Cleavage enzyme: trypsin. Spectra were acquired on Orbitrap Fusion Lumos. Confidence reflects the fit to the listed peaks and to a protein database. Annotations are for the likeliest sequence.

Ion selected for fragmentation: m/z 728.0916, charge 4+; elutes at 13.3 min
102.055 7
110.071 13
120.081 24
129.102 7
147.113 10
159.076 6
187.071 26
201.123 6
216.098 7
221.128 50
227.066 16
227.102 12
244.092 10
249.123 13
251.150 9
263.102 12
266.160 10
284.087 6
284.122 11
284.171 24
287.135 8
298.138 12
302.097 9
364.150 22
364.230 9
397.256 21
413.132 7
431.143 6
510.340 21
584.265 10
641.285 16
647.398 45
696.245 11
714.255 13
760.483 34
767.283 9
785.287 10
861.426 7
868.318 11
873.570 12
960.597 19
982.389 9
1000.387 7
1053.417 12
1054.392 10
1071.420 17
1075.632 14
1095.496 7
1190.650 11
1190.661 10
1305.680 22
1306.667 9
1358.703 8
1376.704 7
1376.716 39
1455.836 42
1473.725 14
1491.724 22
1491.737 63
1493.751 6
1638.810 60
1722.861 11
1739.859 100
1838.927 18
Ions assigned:
102.055	a1
110.071	immonium H
120.081	immonium F
129.102	y1-H2O
147.113	y1
159.076	int. GE-CO
187.071	int. GE
201.123	int. VT
216.098	int. TN
221.128	int. TF-CO
227.066	b2-H2O
227.102	int. PE
244.092	int. GEG
249.123	int. TF
251.150	int. IH
263.102	int. FD
266.160	y2-H2O
284.087	b3-H2O
284.122	int. EGP
284.171	y2
287.135	int. ATN
298.138	int. PEA
302.097	b3
364.150	int. TFD
397.256	y3
413.132	b4-H2O
431.143	b4
510.340	y4
584.265	int. PEATNA
647.398	y5
696.245	b7-H2O
714.255	b7
760.483	y6
767.283	b8-H2O
785.287	b8
861.426	y15-H2O²⁺
873.570	y7
960.597	y8
1000.387	b10
1053.417	b11-H2O
1054.392	b11-NH3
1071.420	b11
1075.632	y9
1190.650	y10
1305.680	y11
1358.703	y12-H2O
1376.716	y12
1473.725	y13-H2O
1491.737	y13
1638.810	y14
1739.859	y15
1838.927	y16
Hits:
1) EDGEGPEATNAVTFDADDDSIIHLLHK [99%]
Modified residues: none; Error: +0.3 ppm; Neutral mass: 2908.337 Da; Residues whose order the peaks leave open: E1-G3, G5-E7, T9-N10